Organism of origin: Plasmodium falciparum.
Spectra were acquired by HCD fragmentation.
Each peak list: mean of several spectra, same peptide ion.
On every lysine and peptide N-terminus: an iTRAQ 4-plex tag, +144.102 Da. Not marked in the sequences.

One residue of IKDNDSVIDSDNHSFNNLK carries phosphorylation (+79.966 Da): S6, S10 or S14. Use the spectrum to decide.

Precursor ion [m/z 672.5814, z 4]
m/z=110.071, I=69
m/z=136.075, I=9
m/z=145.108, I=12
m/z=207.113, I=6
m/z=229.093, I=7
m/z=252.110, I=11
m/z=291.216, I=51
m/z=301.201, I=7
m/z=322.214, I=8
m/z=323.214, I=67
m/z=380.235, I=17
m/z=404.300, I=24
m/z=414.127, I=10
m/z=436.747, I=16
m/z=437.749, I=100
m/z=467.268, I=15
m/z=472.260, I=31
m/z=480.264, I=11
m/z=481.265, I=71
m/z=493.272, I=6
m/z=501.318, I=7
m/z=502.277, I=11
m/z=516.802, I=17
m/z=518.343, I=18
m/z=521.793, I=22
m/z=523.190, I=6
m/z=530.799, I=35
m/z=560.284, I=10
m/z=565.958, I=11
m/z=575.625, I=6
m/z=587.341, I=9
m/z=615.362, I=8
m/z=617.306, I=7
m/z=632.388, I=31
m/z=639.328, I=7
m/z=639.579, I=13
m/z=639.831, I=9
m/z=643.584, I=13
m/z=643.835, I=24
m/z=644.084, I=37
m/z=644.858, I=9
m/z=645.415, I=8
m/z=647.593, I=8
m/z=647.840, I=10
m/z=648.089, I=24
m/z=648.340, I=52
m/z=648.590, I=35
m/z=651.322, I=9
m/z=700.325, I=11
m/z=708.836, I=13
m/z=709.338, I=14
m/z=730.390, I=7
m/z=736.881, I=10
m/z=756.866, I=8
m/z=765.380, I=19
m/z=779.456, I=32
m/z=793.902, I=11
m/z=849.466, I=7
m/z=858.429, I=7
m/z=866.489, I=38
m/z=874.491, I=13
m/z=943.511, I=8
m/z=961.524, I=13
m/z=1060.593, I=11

The observation of b6++ at 481.265, b7++ at 530.799 and b6 at 961.524 is consistent with S10 and inconsistent with S6. y7++ at 502.277 and y6 at 866.489 can be matched with the modification on S10, but not with it on S14. The modification sits at S10, so the peptide is IKDNDSVIDS(+79.97)DNHSFNNLK.

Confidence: 0.99
Fragment annotation: 291.216 y1, 404.300 y2, 518.343 y3, 632.388 y4, 779.456 y5, 866.489 y6, 502.277 y7++, 645.415 b3, 323.214 b3++, 380.235 b4++, 874.491 b5, 437.749 b5++, 961.524 b6, 481.265 b6++, 1060.593 b7, 530.799 b7++, 587.341 b8++, 644.858 b9++, 501.318 y3-NH3, 615.362 y4-NH3, 849.466 y6-NH3, 493.272 y7-H2O++, 651.322 y10-H3PO4++, 708.836 y11-H3PO4++, 765.380 y12-H3PO4++, 858.429 y14-H3PO4++, 943.511 b6-H2O, 472.260 b6-H2O++, 521.793 b7-H2O++, 736.881 b11-H3PO4++, 793.902 b12-H3PO4++, 648.089 precursor-H3PO4++++, 229.093 internal NN, 252.110 internal NH, 617.306 internal KDND, 110.071 imm(H), 145.108 tag ion, 648.340 precursor-H3PO4++++ isotope, 648.590 precursor-H3PO4++++ 2nd isotope, 709.338 y11-H3PO4++ isotope